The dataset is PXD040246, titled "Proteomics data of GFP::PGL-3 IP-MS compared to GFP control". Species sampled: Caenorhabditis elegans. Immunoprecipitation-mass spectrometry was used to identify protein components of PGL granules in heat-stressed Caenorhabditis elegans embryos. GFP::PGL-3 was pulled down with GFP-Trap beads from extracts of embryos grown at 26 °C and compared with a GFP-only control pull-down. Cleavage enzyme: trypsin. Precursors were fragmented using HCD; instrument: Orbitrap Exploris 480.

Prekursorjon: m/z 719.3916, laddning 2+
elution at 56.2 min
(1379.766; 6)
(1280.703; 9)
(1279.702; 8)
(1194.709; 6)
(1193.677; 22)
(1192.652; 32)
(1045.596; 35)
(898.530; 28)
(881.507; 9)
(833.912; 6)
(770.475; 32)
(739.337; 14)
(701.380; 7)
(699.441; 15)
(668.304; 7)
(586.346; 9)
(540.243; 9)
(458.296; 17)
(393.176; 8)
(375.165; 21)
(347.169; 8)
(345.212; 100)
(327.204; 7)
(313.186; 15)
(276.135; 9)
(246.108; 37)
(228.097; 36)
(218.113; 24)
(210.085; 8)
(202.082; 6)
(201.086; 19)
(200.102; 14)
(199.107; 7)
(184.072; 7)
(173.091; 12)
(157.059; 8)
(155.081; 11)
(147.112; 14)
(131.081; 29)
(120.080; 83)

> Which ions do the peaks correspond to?
y1 (147.112); y3 (345.212); y4 (458.296); y6 (699.441); y7 (770.475); y8 (898.530); y9 (1045.596); y11 (1279.702); b2 (246.108); b3 (393.176); b4 (540.243); b5 (668.304); b6 (739.337); y3-18 (327.204); y8-17 (881.507); b2-18 (228.097); b3-18 (375.165); a1 (131.081); a2 (218.113); int PT (199.107); int QA (200.102); int FQ (276.135); int QAL (313.186); int FQA (347.169); Imm-F (120.080); y11+i (1280.703)

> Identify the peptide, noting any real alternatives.
[Carbamidomethyl]-TSFFQALQIPTK
How sure: high, 90%

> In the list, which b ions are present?
b2, b3, b4, b5 and b6.